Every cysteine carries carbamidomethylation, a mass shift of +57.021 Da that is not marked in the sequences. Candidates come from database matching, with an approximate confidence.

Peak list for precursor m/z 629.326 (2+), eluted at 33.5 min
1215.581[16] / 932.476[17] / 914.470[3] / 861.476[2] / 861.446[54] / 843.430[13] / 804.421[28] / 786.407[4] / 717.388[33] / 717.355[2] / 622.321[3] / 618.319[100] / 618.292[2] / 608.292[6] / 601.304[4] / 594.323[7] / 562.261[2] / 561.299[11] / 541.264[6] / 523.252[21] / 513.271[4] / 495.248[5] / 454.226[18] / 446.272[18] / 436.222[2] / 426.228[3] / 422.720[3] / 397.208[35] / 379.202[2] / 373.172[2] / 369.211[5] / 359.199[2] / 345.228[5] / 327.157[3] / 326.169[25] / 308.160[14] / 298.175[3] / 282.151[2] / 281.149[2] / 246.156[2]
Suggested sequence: [Gln->pyro-Glu]-QTLAGSVGDTVAR
ID confidence: almost certain, 99%
Formula: C52H88N16O20
Share of listed intensity explained: 88%
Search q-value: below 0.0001
Protein match: Autotransporter protein (CCNA_00290, A0A0H3C5K7)
Location: 1014-1026
Taxon: Caulobacter vibrioides
Precursor neutral mass: 1256.637 Da
What each peak is:
246.156  y2
298.175  a3
308.160  b3-H2O
326.169  b3
345.228  y3
359.199  y7 2+
369.211  a4
373.172  internal VGDT
379.202  b4-H2O
397.208  b4
436.222  b5-H2O
446.272  y4
454.226  b5
523.252  b6-H2O
541.264  b6
561.299  y5
601.304  y6-NH3
618.319  y6
622.321  b7-H2O
717.388  y7
786.407  y8-H2O
804.421  y8
843.430  y9-H2O
861.446  y9
914.470  y10-H2O
932.476  y10

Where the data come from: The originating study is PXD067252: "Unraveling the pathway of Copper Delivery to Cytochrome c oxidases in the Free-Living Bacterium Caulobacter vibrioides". Derived from Caulobacter vibrioides NA1000. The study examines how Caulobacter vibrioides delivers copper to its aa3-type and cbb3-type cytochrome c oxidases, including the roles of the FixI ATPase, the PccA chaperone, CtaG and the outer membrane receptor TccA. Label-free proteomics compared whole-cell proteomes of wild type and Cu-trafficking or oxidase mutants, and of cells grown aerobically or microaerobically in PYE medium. Conditions of this sample: strain: NA1000; material: whole cells. Digestion of the proteins employed trypsin. Mass spectrometer used: timsTOF Pro.